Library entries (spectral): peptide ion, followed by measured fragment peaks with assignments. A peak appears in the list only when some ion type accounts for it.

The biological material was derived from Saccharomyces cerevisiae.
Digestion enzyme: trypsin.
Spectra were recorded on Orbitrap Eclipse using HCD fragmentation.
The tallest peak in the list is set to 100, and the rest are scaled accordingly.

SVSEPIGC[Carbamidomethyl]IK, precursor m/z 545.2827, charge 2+
159.112 77 a2
187.107 27 b2
189.086 6 int SE-CO
199.071 4 int SE-H2O
217.081 12 int SE
256.129 8 b3-H2O
274.139 7 b3
344.196 32 y6++
385.172 6 b4-H2O
420.227 3 y3
477.249 18 y4
541.281 5 int PIGC[Carbamidomethyl]I
687.385 100 y6
798.414 6 y7-H2O
816.429 7 y7
885.445 6 y8-H2O
903.458 99 y8
Confidence: firm, 99%

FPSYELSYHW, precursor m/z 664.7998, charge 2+
217.132 39 a2
245.129 27 b2
342.154 65 y2
591.261 61 y9++
705.337 31 y5
997.427 45 y7
1084.470 100 y8
Confidence: firm, 99%

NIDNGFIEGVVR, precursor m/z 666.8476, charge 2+
175.118 8 y1
200.139 100 a2
211.107 3 b2-NH3
228.134 19 b2
274.187 7 y2
287.099 2 int DNG
326.134 3 b3-NH3
343.161 7 b3
430.276 21 y4
497.198 5 b5-NH3
514.225 3 b5
559.318 26 y5
644.269 4 b6-NH3
672.403 31 y6
819.470 15 y7
876.491 25 y8
973.509 3 y9-NH3
990.534 35 y9
1087.544 5 y10-H2O
1088.535 19 y10-NH3
1105.559 97 y10
Confidence: firm, 99%

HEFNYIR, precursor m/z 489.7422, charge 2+
158.091 3 y1-NH3
175.118 17 y1
239.113 26 a2
249.097 13 b2-H2O
262.116 4 int FN
267.108 41 b2
288.203 4 y2
396.165 6 b3-H2O
451.266 3 y3
481.231 5 parent-NH3++
528.220 5 b4
565.309 11 y4
691.277 8 b5
712.376 87 y5
823.416 4 y6-H2O
841.419 100 y6
Confidence: firm, 99%